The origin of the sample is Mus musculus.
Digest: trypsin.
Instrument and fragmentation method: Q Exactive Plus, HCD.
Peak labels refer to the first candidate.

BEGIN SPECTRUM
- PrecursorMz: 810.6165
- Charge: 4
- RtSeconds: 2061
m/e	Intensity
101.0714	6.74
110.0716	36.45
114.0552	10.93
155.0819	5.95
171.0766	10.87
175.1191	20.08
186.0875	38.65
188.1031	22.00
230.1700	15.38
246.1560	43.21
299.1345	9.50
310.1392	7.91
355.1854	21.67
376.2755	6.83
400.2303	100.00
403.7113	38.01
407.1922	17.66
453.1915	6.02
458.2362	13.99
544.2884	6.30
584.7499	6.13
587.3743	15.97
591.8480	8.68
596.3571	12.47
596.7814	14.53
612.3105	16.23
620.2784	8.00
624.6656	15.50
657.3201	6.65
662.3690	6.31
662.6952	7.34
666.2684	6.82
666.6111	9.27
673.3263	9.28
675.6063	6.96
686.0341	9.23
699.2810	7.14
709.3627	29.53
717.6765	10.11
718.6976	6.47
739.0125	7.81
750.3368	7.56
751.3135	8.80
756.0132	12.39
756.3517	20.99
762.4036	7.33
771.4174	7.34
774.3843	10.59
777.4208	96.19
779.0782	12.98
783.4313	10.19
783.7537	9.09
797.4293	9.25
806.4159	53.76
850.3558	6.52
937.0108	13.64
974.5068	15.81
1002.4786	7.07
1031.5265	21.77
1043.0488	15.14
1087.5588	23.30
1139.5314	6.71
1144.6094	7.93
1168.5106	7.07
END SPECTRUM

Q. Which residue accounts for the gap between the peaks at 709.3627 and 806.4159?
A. The distance between the peaks is 97.0532, which fits the residue mass of proline (P), 97.0528.

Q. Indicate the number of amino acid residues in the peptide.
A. Residues: 30.

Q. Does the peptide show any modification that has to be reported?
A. Yes, this peptide has acetylation on the N-terminus, phosphorylation on S12 and carbamidomethylation on C17.

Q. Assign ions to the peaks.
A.
| m/z | ion |
|---|---|
| 101.0714 | immonium Q |
| 110.0716 | immonium H |
| 114.0552 | b1 |
| 155.0819 | internal-GP |
| 171.0766 | b2 |
| 175.1191 | y1 |
| 186.0875 | internal-GQ |
| 299.1345 | b3 |
| 310.1392 | internal-PPD |
| 355.1854 | y6 2+ |
| 400.2303 | y3 |
| 403.7113 | y7 2+ |
| 407.1922 | internal-PPPD |
| 453.1915 | internal-PSHM |
| 584.7499 | b12-H3PO4 2+ |
| 612.3105 | y5 |
| 620.2784 | b6 |
| 675.6063 | b18 3+ |
| 699.2810 | b19 3+ |
| 709.3627 | y6 |
| 751.3135 | b7 |
| 806.4159 | y7 |
| 974.5068 | y9 |
| 1031.5265 | y10 |
| 1144.6094 | y11 |

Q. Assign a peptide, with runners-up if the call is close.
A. [Acetyl]-AGQPSHMPHGGS[Phospho]PNHLC[Carbamidomethyl]HALGPAPPPDPQR, confident, 98%

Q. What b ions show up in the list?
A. b1, b2, b3, b6, b7, b18 and b19.

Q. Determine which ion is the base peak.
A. The annotation at m/z 400.2303 is y3, which stands for the last 3 residues (PQR), charge 1+.

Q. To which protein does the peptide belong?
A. Serine/threonine-protein kinase Nek6 (Nek6, Q9ES70), residues 2 to 31.

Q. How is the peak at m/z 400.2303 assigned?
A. The m/z 400.2303 peak is y3, meaning the last 3 residues (PQR), charge 1+.